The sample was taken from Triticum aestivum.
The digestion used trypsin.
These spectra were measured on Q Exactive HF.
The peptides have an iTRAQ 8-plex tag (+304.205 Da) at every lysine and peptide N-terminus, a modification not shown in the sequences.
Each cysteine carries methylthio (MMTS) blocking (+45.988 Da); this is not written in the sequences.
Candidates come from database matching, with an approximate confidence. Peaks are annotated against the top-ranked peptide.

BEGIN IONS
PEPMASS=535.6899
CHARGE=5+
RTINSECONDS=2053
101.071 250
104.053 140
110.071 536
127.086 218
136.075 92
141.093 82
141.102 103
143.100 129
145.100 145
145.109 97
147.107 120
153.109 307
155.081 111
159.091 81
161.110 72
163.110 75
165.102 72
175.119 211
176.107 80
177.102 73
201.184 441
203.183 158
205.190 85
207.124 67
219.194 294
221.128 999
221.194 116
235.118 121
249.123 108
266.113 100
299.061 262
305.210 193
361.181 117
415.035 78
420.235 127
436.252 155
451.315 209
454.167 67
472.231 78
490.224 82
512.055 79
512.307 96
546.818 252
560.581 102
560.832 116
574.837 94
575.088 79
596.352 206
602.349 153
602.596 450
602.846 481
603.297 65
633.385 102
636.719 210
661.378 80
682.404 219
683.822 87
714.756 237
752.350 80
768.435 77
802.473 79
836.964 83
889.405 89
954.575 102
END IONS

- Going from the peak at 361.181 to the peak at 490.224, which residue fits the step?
  Gap of 129.043 observed, consistent with residue mass 129.043 for glutamate (E).

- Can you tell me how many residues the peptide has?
  20 amino acid residues.

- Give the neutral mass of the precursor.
  Computed: 2673.413 Da. Method: (m/z − 1.00728) × 5.

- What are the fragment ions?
  immonium M at 104.053, immonium H at 110.071, y1 at 175.119, tag ion at 305.210, y3 at 361.181, b1 at 436.252, y4 at 490.224, y7^2 at 546.818, y8^2 at 596.352, b11-H2O^2 at 683.822, b5 at 752.350, y12^2 at 768.435, y13^2 at 836.964, b6 at 889.405

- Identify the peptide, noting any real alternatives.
  MSGGDHIHSGTVVGKLEGER
Est. probability: 0.99

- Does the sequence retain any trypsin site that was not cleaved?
  1; cleavage was missed after K15.